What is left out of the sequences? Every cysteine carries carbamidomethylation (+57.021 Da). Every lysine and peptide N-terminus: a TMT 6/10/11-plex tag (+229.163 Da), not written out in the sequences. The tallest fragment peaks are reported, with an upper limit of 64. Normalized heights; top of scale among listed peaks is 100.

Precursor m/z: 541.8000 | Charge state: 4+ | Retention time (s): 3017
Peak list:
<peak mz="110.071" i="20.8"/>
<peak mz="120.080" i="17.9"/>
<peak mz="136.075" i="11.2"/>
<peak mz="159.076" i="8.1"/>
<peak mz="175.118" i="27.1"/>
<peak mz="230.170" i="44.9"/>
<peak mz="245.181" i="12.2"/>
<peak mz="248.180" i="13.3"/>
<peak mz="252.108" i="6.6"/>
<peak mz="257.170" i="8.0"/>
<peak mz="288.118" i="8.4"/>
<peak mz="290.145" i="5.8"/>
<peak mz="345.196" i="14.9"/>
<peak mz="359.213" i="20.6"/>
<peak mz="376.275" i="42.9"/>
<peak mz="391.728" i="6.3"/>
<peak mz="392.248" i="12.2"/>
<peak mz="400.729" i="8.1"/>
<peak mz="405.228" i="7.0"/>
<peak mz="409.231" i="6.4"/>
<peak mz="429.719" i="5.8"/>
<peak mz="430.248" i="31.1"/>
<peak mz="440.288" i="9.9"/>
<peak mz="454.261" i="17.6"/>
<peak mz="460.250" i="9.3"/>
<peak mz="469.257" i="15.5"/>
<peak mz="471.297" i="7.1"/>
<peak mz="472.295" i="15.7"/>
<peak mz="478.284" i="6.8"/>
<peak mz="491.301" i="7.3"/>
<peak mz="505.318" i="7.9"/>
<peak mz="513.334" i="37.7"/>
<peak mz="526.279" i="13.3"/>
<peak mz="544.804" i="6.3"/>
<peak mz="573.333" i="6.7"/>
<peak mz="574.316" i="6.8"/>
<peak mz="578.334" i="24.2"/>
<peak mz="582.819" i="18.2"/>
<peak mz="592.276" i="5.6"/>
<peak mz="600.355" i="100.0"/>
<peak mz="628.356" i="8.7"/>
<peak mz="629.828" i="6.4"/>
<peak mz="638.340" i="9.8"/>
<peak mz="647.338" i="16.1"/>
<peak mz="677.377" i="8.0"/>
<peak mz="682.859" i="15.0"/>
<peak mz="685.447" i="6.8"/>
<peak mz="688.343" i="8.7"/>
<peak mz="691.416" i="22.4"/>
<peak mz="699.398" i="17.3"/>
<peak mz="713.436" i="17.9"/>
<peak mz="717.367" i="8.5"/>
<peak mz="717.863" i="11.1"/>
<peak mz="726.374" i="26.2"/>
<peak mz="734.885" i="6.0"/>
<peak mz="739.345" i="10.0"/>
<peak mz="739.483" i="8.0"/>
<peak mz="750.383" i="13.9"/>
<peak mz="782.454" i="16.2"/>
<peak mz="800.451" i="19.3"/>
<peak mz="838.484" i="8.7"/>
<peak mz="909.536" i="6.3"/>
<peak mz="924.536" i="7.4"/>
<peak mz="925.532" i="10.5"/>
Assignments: y1 (376.275); y2 (513.334); y2++ (257.170); y3 (628.356); y4 (699.398); y5 (800.451); y5++ (400.729); y6++ (469.257); y7++ (526.279); y8++ (582.819); y9++ (647.338); y11++ (726.374); b1 (359.213); b2 (430.248); b4 (600.355); b5 (713.436); y6-H2O++ (460.250); y9-H2O++ (638.340); y11-H2O++ (717.367); y11-NH3++ (717.863); b6-H2O (782.454); a5 (685.447); internal SA (159.076); internal NH (252.108); internal SAE (288.118); imm H (110.071); whole tag (230.170)
Ranked matches:
- EALGLSAELNHTADHK	99%
Modified residues: only the fixed ones
Calculated monoisotopic mass: 2163.1690 Da
Error: +0.9 ppm
Cleavages seen: 13 of 15
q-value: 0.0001
Source protein: N-alpha-acetyltransferase 16, NatA auxiliary subunit (Naa16, Q9DBB4)
Location: 843-858
Residues whose order the peaks leave open: L3-G4, S6-A7

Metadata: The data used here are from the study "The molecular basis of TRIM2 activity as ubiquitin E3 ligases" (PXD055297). Species in the dataset: Homo sapiens and Mus musculus. The digestion used trypsin. Method used for fragmentation: HCD.